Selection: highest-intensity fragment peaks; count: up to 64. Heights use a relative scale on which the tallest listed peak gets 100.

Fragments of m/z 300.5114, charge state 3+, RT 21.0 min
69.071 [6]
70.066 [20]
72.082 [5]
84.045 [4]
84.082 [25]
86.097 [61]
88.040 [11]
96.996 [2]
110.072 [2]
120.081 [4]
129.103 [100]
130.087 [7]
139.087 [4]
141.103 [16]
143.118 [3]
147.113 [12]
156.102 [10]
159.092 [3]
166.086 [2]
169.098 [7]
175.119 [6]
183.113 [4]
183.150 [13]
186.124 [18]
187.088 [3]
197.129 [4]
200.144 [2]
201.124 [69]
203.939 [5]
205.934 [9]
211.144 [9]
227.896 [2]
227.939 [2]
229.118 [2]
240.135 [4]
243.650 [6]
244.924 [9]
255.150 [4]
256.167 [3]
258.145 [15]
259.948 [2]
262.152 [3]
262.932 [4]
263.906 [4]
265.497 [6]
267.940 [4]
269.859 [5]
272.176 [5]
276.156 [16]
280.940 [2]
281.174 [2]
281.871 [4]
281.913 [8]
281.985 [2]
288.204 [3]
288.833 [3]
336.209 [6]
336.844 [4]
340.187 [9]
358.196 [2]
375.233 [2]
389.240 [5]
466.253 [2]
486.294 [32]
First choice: DIGKPIEK
Assignment confidence: 99%
Modifications: none | Calculated monoisotopic mass: 898.5124 Da | Precursor error: -0.0 ppm | Explained intensity: 70% | From protein: Endothelial differentiation-related factor 1 (EDF1, O60869) | Position in protein: 136-143 | Organism: Homo sapiens | Measured neutral mass: 898.512 Da
Peak identities: 147.113 = y1 | 276.156 = y2 | 389.240 = y3 | 486.294 = y4 | 243.650 = y4++ | 336.209 = y6++ | 229.118 = b2 | 129.103 = y1-H2O | 130.087 = y1-NH3 | 88.040 = a1 | 201.124 = a2 | 258.145 = a3 | 183.150 = internal-PI-CO | 186.124 = internal-GK | 211.144 = internal-PI | 340.187 = internal-PIE | 70.066 = immonium P | 84.045 = immonium E-H2O | 84.082 = immonium K-NH3 | 86.097 = immonium L/I

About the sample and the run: The sample originates from Homo sapiens. Proteins were proteolysed with trypsin. Fragmented using HCD.